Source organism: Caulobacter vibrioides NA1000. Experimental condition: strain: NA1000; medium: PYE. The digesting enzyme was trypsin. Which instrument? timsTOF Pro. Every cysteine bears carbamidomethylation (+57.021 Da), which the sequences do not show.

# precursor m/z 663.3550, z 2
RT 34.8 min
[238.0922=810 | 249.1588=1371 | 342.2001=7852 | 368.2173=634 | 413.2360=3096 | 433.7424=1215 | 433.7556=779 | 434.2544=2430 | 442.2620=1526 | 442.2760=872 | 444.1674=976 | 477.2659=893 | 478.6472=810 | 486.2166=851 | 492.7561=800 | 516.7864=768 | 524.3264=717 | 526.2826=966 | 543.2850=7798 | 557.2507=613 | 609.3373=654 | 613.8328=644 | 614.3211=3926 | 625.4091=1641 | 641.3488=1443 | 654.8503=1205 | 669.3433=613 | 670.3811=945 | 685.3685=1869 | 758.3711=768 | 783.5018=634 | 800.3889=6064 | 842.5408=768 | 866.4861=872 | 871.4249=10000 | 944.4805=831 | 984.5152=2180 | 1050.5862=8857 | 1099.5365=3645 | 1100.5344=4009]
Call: LLDLADAAPAEAR (99%)
Modifications: none; Theoretical neutral mass: 1324.6987 Da; Mass error: -2.4 ppm; Backbone bonds with an ion: 7 of 12; Protein match: Uncharacterized protein (CCNA_00236, A0A0H3C339); Protein positions: 229-241; Organism: Caulobacter vibrioides
Identified fragments:
[238.0922=810 "n/a" | 249.1588=1371 "n/a" | 342.2001=7852 "b_3" | 368.2173=634 "n/a" | 413.2360=3096 "int LDLA" | 433.7424=1215 "n/a" | 433.7556=779 "n/a" | 434.2544=2430 "n/a" | 442.2620=1526 "n/a" | 442.2760=872 "n/a" | 444.1674=976 "n/a" | 477.2659=893 "n/a" | 478.6472=810 "n/a" | 486.2166=851 "n/a" | 492.7561=800 "y_10^2" | 516.7864=768 "n/a" | 524.3264=717 "n/a" | 526.2826=966 "n/a" | 543.2850=7798 "y_5" | 557.2507=613 "n/a" | 609.3373=654 "n/a" | 613.8328=644 "n/a" | 614.3211=3926 "y_6" | 625.4091=1641 "n/a" | 641.3488=1443 "b_6" | 654.8503=1205 "precursor-NH3^2" | 669.3433=613 "n/a" | 670.3811=945 "n/a" | 685.3685=1869 "y_7" | 758.3711=768 "n/a" | 783.5018=634 "n/a" | 800.3889=6064 "y_8" | 842.5408=768 "n/a" | 866.4861=872 "n/a" | 871.4249=10000 "y_9" | 944.4805=831 "n/a" | 984.5152=2180 "y_10" | 1050.5862=8857 "n/a" | 1099.5365=3645 "y_11" | 1100.5344=4009 "y_11 M+1"]